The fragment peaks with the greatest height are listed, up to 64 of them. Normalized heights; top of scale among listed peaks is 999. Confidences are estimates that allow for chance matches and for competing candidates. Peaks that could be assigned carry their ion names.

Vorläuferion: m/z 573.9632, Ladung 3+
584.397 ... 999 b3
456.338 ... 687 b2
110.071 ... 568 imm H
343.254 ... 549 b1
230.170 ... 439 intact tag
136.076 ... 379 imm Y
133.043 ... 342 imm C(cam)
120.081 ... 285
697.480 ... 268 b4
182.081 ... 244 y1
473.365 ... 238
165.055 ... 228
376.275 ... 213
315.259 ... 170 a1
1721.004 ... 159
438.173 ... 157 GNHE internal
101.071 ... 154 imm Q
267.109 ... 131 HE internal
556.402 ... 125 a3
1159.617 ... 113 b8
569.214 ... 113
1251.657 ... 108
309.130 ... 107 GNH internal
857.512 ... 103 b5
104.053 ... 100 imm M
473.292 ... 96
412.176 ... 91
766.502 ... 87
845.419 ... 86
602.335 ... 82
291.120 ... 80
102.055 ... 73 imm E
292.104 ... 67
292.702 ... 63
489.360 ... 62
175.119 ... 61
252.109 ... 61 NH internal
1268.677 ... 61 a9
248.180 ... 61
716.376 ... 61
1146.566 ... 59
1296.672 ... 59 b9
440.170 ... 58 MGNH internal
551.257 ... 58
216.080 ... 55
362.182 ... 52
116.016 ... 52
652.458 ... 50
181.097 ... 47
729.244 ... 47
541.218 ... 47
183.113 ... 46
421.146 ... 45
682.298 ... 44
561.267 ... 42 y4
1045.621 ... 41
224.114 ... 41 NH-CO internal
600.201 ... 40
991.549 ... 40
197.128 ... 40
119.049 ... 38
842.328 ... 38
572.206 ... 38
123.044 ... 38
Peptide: (tmt)-ILQLC(cam)MGNHELY, very strong
Modifications: a TMT 6/10/11-plex tag on the N-terminus and carbamidomethylation on C5
Chemical formula: C73[13C]4H123N18[15N]O21S2
Matched intensity: 66%
Bond coverage: 8 of 11
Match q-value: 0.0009
Protein's organism: Homo sapiens
Termini: one end was not made by the enzyme
Order not fixed by the main ion series: M6-N8, E10-L11

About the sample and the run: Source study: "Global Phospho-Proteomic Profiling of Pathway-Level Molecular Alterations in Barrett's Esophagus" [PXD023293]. The sample was obtained from Homo sapiens. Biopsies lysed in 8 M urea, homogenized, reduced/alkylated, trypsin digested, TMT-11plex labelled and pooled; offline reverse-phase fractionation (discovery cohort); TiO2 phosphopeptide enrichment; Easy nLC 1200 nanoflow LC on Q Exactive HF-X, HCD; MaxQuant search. Sample conditions: material: esophageal biopsy; multiplexed: Barrett's esophagus, paired adjacent normal and non-Barrett's control biopsies. The digestion used trypsin. Run on Q Exactive HF-X. Where isotope peaks gave a fragment's charge, it was converted to its singly charged m/z.